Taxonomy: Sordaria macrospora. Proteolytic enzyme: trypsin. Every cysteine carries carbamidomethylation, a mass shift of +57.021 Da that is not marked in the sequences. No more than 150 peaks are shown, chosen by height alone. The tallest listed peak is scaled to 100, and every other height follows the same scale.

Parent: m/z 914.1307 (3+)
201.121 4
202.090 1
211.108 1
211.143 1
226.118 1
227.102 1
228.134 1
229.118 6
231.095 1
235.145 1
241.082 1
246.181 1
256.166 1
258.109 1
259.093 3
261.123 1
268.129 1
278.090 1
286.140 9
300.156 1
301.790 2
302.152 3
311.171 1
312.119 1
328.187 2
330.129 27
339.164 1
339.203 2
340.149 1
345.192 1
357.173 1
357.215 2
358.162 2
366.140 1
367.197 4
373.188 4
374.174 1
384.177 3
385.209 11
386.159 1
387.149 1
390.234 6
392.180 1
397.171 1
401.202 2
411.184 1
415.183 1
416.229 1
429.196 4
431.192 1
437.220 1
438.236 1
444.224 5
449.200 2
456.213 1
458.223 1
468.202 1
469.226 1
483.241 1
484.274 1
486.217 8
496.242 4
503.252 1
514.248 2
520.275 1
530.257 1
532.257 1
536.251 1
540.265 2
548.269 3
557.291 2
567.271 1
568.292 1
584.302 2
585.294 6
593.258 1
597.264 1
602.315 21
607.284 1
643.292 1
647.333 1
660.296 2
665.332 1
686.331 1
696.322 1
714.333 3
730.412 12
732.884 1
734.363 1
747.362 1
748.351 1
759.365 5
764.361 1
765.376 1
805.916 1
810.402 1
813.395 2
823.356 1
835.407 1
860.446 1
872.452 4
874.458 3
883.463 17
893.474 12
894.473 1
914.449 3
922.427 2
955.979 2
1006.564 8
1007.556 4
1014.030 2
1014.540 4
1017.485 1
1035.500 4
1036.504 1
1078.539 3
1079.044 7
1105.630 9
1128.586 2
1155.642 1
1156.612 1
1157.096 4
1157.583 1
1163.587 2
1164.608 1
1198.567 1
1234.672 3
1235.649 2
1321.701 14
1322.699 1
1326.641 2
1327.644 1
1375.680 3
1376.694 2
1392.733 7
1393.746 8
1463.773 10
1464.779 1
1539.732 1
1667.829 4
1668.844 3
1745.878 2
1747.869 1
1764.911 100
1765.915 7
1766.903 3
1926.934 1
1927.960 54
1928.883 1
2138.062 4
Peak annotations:
246.181,y2
390.234,y4
602.315,y6
730.412,y7
893.474,y8
1006.564,y9
1105.630,y10
1234.672,y11
1321.701,y12
1392.733,y13
1463.773,y14
805.916,y15 2+
1764.911,y17
1927.960,y18
1014.030,y19 2+
1078.539,y20 2+
1156.612,y22 2+
330.129,b3
429.196,b4
486.217,b5
585.294,b6
714.333,b7
813.395,b8
584.302,y6-H2O
438.236,y8-H2O 2+
1747.869,y17-NH3
874.458,y17-NH3 2+
955.979,y18-NH3 2+
2138.062,y20-H2O
1326.641,y25-NH3 2+
312.119,b3-H2O
411.184,b4-H2O
468.202,b5-H2O
567.271,b6-H2O
696.322,b7-H2O
401.202,a4
458.223,a5
557.291,a6
686.331,a7
211.108,internal EV-H2O
229.118,internal EV
241.082,internal EE-H2O
256.166,internal VGV
259.093,internal EE
261.123,internal YP
268.129,internal EVG-H2O
286.140,internal EVG
302.152,internal PGF
328.187,internal VEV
340.149,internal EEV-H2O
358.162,internal EEV
373.188,internal PGFA
374.174,internal EVY-H2O
385.209,internal EVGV
392.180,internal EVY
415.183,internal EEVG
444.224,internal PGFAA
894.473,y8 isotope
1079.044,y20 2+ isotope
1322.699,y12 isotope
1393.746,y13 isotope
1464.779,y14 isotope
1765.915,y17 isotope
Possible sequences:
1. AEEVGVEVYPGFAASEVLYKPDGSVK - 99%
PTMs: none | Molecular formula: C125H190N28O41 | Precursor error: +2.2 ppm | From protein: Electron transfer flavoprotein-ubiquinone oxidoreductase (SMACR_03404, A0A8S8ZU41) | Taxon: Sordaria macrospora | Measured neutral mass: 2739.370 Da | Stretches of unproven order: A1-E3, P10-G11, P21-D22, G23-S24, V25-K26